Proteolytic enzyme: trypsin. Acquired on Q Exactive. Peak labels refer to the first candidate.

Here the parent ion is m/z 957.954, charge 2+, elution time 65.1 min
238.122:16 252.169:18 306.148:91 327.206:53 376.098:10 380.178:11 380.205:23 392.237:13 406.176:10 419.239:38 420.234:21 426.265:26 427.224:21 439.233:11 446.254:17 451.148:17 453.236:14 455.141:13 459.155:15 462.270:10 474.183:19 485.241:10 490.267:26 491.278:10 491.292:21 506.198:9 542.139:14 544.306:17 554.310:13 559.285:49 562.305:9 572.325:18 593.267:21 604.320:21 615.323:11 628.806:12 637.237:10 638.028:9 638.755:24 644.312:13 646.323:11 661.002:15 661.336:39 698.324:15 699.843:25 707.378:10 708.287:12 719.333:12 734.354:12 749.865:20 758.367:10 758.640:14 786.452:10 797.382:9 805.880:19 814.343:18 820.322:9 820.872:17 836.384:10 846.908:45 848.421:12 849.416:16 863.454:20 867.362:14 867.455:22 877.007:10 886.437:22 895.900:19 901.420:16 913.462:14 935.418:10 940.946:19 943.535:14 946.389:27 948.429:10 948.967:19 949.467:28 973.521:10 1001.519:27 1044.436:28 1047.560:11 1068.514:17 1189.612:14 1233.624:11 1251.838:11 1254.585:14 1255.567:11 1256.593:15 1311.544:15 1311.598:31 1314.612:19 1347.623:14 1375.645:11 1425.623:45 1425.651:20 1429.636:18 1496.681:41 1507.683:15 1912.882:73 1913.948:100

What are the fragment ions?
{"439.233": "y3 +TYR", "814.343": "y6 +EMD", "1044.436": "y8 +VM", "1254.585": "y10 +PI", "1311.598": "y11 +G", "1425.651": "y12 +N", "1496.681": "y13 +A", "306.148": "b3 +AYA", "490.267": "b5 +LA", "604.320": "b6 +N", "661.336": "b7 +G", "644.312": "b7-NH3", "462.270": "a5", "948.967": "prec-H2O^2", "949.467": "prec-H2O^2 13C"}

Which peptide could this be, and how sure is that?
AYALANGPIVMEMDTYR
Confidence in the match: 99%
Lower-ranked matches: none